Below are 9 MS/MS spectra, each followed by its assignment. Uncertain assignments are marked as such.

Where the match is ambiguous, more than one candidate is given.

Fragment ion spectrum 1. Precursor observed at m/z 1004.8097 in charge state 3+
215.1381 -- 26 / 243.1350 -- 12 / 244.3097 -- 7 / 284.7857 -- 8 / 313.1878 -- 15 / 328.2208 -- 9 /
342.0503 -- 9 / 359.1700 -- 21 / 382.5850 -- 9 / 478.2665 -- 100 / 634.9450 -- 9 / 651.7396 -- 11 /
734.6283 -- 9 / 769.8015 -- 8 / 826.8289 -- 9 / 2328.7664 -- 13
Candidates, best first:
1. TILAQPFNYSTDETFNADYETIPYAK, 60%
Observed mass: 3011.407 Da
Fragment assignments:
215.1381 b2
313.1878 int LAQ
328.2208 b3
359.1700 int PFN
478.2665 y4

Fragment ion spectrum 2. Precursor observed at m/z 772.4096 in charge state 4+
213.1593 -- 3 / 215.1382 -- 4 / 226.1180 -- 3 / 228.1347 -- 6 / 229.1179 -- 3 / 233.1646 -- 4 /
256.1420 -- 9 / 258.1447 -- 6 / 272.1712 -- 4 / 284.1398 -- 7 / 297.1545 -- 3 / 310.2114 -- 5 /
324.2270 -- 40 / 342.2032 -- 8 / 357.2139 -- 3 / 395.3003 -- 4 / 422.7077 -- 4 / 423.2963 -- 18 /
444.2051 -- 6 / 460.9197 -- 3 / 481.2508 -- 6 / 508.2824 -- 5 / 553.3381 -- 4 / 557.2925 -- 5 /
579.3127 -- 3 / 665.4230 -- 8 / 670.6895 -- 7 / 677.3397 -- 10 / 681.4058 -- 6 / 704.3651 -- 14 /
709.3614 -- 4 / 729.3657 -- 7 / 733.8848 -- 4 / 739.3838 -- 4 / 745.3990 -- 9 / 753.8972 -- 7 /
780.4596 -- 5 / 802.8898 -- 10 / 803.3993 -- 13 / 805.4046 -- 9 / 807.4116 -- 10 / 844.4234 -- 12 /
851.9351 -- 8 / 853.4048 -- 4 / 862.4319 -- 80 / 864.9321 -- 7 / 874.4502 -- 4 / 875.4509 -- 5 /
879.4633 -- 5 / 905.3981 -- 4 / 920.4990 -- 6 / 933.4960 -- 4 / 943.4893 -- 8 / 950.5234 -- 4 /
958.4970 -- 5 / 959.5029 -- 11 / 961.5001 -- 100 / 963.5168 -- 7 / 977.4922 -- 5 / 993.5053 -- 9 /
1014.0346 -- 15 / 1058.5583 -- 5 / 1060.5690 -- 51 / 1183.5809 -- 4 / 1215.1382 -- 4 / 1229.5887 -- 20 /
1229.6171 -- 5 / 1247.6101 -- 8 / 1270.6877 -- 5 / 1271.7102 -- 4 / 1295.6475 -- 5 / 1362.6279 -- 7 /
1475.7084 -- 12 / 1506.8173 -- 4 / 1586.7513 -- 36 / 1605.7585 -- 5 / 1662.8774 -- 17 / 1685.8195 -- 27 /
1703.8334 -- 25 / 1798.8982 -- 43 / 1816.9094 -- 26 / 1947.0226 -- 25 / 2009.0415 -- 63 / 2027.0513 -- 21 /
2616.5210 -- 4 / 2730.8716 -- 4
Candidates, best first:
1. ITINN[+0.9840]FVGTVEDIN[+0.9840]LRQVVLKDAENNR, 25%
2. ITIN[+0.9840]NFVGTVEDIN[+0.9840]LRQVVLKDAENNR, 20%
3. ITINN[+0.9840]FVGTVEDINLRQ[+0.9840]VVLKDAENNR, 20%
4. ITIN[+0.9840]NFVGTVEDINLRQ[+0.9840]VVLKDAENNR, 20%
The site of the modification is ambiguous.
Observed mass: 3085.609 Da
Fragment assignments (best match):
215.1382 b2
258.1447 int VGT
310.2114 b3-H2O
342.2032 int IN[+0.9840]L
357.2139 int LKD
557.2925 b5
579.3127 y10^2
704.3651 b6
933.4960 b25^3
943.4893 b9-H2O
959.5029 y8
961.5001 b9
1014.0346 y17^2
1058.5583 y9
1060.5690 b10
2009.0415 y17-H2O
2027.0513 y17

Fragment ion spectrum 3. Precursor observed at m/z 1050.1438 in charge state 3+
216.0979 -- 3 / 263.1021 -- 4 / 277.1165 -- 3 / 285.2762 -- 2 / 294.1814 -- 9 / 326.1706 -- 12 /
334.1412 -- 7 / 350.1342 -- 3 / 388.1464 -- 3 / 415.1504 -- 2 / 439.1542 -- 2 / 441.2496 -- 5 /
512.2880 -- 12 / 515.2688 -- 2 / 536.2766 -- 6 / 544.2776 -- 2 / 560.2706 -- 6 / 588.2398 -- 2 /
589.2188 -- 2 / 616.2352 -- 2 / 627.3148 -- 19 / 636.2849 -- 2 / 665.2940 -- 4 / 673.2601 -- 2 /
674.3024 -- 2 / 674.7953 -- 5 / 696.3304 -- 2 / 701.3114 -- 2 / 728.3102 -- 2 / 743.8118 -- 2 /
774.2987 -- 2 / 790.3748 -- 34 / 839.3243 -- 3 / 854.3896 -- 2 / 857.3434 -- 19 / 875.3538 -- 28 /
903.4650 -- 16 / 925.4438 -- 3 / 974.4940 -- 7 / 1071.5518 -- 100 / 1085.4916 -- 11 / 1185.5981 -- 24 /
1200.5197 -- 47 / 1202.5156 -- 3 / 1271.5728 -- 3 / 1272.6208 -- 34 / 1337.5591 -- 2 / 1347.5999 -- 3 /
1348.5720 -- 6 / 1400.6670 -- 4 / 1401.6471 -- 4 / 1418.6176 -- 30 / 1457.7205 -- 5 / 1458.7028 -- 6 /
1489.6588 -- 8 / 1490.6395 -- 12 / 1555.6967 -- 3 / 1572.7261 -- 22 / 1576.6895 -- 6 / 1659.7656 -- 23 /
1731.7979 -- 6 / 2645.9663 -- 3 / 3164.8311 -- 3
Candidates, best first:
1. FEDSHGTTPIDFAASN[+0.9840]GQSNPALYDAFFK, 85%
2. FEDSHGTTPIDFAASNGQ[+0.9840]SNPALYDAFFK, 15%
The site of the modification is ambiguous.
Intensity explained: 87%
Observed mass: 3147.410 Da
Order not shown by the fragments: F1-E2, D3-H5, P9-I10, F28-K29
Fragment assignments (best match):
216.0979 int QS
263.1021 int DF
277.1165 b2
294.1814 y2
326.1706 int PID
334.1412 int DFA
350.1342 int YDA
388.1464 int SN[+0.9840]GQ
441.2496 y3
512.2880 y4
536.2766 y9^2
544.2776 int PIDFA
560.2706 int PALYD
588.2398 a5
616.2352 b5
627.3148 y5
665.2940 b12-H2O^2
673.2601 b6
674.3024 b12^2
774.2987 b7
790.3748 y6
857.3434 b8-H2O
875.3538 b8
903.4650 y7
974.4940 y8
1071.5518 y9
1085.4916 b10
1185.5981 y10
1200.5197 b11
1272.6208 y11
1347.5999 b12
1400.6670 y12
1418.6176 b13
1457.7205 y13
1489.6588 b14
1555.6967 y14-NH3
1572.7261 y14
1576.6895 b15
1659.7656 y15

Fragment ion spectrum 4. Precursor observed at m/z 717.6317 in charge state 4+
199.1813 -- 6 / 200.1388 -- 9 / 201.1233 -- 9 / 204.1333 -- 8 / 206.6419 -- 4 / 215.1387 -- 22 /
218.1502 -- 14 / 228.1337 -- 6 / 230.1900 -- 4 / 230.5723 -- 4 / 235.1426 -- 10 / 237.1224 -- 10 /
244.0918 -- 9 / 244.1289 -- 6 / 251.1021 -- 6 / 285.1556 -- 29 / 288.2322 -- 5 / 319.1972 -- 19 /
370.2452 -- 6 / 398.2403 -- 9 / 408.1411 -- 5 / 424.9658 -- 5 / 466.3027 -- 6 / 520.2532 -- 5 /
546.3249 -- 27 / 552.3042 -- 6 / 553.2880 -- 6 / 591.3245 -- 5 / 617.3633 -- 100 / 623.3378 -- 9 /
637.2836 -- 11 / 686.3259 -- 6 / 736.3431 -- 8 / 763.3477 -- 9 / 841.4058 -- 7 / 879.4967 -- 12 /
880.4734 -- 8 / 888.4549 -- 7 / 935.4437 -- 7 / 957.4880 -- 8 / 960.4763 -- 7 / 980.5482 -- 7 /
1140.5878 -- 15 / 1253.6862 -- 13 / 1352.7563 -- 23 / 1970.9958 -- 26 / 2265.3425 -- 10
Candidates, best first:
1. IGNLLEKEDQIVKN[+0.9840]YETYVANITAK, 70%
2. IGNLLEKEDQIVKNYETYVANITAK picked at isotope +1, 20%
Deamidation and a 13C precursor both add about 1 Da.
Observed mass: 2866.498 Da
Fragment assignments (best match):
200.1388 y2-H2O
201.1233 y2-NH3
215.1387 int IT
218.1502 y2
228.1337 int NL
244.0918 int DQ
244.1289 int KN[+0.9840]
285.1556 b3
319.1972 y3
370.2452 a4
398.2403 b4
408.1411 int N[+0.9840]YE
546.3249 y5
617.3633 y6
623.3378 b6-NH3
879.4967 y8
880.4734 b8-NH3
980.5482 y9
1140.5878 b10
1253.6862 b11
1352.7563 b12
1970.9958 y17

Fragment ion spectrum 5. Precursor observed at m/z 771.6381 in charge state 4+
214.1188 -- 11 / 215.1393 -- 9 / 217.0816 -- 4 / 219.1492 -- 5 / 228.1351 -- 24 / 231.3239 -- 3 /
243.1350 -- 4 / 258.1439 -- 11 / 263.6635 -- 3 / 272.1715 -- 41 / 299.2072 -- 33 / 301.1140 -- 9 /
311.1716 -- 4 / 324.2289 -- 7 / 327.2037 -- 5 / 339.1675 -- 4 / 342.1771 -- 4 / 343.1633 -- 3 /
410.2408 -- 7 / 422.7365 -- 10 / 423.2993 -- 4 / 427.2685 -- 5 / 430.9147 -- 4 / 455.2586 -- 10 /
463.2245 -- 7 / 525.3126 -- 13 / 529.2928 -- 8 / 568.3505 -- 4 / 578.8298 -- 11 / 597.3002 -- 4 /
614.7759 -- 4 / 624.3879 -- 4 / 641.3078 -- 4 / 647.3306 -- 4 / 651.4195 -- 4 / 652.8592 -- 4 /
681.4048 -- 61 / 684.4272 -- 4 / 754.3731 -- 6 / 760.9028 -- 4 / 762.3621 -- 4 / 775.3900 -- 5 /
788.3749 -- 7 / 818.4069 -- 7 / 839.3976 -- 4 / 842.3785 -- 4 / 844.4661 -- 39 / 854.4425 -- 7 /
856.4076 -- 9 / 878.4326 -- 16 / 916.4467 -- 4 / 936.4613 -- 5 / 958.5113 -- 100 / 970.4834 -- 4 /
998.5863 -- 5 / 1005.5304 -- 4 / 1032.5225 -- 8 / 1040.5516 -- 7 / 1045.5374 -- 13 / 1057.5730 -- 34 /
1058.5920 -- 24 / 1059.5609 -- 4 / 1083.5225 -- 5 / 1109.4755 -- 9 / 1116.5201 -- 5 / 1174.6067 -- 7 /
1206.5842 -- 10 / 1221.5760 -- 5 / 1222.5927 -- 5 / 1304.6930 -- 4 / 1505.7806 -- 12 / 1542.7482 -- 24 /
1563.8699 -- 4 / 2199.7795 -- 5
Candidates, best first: unidentified
Observed mass: 3082.523 Da

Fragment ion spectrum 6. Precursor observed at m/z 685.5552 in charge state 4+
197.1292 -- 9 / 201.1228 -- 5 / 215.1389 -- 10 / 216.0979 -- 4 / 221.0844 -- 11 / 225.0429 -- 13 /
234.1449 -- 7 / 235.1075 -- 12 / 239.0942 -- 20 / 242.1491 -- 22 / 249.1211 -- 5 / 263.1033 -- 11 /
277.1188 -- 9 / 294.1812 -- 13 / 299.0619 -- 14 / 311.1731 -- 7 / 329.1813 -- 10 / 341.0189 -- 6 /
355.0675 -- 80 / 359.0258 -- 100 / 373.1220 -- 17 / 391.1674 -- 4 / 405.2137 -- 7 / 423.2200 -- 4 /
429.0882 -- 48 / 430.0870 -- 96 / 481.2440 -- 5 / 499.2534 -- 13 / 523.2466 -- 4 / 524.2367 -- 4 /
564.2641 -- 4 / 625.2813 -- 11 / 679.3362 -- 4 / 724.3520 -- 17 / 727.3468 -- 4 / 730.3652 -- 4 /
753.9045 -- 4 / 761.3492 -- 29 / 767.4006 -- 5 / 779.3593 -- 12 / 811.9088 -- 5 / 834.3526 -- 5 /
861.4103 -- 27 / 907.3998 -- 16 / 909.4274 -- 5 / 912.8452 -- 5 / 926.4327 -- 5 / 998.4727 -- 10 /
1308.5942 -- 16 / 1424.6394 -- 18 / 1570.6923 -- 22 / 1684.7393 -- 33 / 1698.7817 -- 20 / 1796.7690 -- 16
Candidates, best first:
1. QSLSTFDFENFDFYHHVSDEFK, 95%
Intensity explained: 32%
Observed mass: 2738.192 Da
Peptide ends: one end was not made by the enzyme
Order not shown by the fragments: Q1-S2, S4-D7, F11-D12, F13-Y14, S18-D19, F21-K22
Fragment assignments:
216.0979 b2
294.1812 y2
311.1731 b3-H2O
329.1813 b3
405.2137 y3-H2O
423.2200 y3
499.2534 b5-H2O
524.2367 y12^3
625.2813 y5
724.3520 y6
761.3492 b7-H2O
779.3593 b7
834.3526 y13-NH3^2
861.4103 y7
907.3998 y14^2
926.4327 b8
998.4727 y8
1308.5942 y10
1570.6923 y12
1684.7393 y13
1796.7690 y14-NH3

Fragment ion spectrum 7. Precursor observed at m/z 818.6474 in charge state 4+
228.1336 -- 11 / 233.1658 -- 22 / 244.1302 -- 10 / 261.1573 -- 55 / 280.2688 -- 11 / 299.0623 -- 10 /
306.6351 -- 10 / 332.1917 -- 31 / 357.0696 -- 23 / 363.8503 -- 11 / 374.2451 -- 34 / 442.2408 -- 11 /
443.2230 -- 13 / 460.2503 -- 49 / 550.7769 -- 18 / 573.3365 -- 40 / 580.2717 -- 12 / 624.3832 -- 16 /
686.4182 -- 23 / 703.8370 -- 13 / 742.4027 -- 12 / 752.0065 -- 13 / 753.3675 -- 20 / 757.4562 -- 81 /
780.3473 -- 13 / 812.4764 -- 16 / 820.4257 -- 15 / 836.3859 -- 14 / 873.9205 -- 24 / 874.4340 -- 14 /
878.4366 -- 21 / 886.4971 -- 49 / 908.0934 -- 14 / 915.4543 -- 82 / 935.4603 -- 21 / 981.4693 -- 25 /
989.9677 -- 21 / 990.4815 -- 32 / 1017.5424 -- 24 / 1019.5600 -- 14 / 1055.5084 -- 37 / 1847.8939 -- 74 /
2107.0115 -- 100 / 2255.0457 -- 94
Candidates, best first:
1. FLLIHGSGDDNVHVQNTMQM[+15.9949]MEALIQANK picked at isotope +1, 65%
2. FLLIHGSGDDN[+0.9840]VHVQNTMQM[+15.9949]MEALIQANK, 30%
Deamidation and a 13C precursor both add about 1 Da.
Observed mass: 3270.560 Da (M+1 peak)
Fragment assignments (best match):
228.1336 int VQ
233.1658 a2
244.1302 y2-NH3
261.1573 b2
332.1917 y3
374.2451 b3
442.2408 y4-H2O
443.2230 y4-NH3
460.2503 y4
573.3365 y5
624.3832 b5
686.4182 y6
703.8370 y12-NH3^2
752.0065 b20^3
757.4562 y7
873.9205 b16^2
886.4971 y8
915.4543 b17-H2O^2
981.4693 b18-NH3^2
989.9677 b18^2
1017.5424 y9
1055.5084 b10
1847.8939 b17
2107.0115 b19

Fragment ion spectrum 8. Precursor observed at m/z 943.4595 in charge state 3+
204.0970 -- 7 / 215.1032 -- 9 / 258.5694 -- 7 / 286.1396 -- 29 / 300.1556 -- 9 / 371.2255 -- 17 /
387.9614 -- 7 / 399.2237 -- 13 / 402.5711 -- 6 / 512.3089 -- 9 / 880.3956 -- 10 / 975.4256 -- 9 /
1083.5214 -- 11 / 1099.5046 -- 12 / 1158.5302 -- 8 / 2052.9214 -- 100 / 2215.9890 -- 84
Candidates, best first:
1. VDAILVYPDNTLEGGADFRGDDKAAGF picked at isotope +2, 90%
Intensity explained: 76%
Observed mass: 2827.357 Da (M+2 peak)
Order not shown by the fragments: V1-D2, P8-D17, F18-F27
Fragment assignments:
215.1032 b2
286.1396 b3
300.1556 int DAI
399.2237 b4
512.3089 b5
1083.5214 y10
2052.9214 y20
2215.9890 y21

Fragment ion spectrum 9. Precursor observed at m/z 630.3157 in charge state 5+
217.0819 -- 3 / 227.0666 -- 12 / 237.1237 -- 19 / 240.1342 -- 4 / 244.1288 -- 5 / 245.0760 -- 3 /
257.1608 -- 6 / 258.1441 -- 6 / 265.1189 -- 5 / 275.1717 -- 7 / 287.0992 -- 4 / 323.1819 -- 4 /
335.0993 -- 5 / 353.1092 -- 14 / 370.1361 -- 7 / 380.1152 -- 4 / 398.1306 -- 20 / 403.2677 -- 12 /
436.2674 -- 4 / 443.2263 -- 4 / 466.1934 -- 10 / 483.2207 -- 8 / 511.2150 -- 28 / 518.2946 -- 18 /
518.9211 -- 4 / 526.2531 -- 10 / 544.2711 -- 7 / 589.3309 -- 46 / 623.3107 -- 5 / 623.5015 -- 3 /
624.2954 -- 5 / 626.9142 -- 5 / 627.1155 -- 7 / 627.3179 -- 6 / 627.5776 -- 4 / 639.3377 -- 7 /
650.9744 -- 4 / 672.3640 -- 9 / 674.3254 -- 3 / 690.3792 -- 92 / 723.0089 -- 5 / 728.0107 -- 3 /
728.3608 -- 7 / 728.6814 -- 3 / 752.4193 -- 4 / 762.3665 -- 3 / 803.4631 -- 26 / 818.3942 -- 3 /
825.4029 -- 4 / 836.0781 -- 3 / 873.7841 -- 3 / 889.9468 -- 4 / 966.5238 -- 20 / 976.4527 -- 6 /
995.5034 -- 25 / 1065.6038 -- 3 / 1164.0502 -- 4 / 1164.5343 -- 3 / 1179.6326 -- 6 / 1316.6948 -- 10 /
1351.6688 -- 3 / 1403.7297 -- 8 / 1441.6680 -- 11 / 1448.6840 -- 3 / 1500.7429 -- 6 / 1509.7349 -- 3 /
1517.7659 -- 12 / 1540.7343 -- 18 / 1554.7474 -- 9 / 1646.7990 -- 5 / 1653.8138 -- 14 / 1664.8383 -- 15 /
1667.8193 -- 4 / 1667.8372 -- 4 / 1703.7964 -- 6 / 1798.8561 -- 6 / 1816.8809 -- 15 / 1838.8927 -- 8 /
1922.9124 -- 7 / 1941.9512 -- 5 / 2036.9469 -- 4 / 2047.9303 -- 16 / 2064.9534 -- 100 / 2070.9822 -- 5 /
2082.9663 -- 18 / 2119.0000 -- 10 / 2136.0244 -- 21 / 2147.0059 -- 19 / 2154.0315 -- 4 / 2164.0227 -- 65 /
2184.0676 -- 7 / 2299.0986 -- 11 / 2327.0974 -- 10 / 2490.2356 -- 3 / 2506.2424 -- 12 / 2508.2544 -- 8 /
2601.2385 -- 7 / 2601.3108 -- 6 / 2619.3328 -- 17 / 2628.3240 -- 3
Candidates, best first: unassigned
Observed mass: 3146.542 Da

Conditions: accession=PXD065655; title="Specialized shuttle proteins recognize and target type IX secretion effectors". The sample material stems from Flavobacterium johnsoniae. The study asks which PorP/SprF-like shuttle proteins recognize Type B C-terminal domains (CTDs) of type IX secretion substrates in Flavobacterium johnsoniae. Strains producing sfGFP fused to various CTDs, or periplasmic sfGFP as a control, were cross-linked and anti-GFP pull-downs were analysed by label-free quantitative proteomics, with three biological replicates each injected three times. The proteins had been digested by trypsin. Analysis was carried out on Q Exactive Plus. Multiply charged fragments may be listed at their singly charged m/z, since the data were charge-deconvoluted.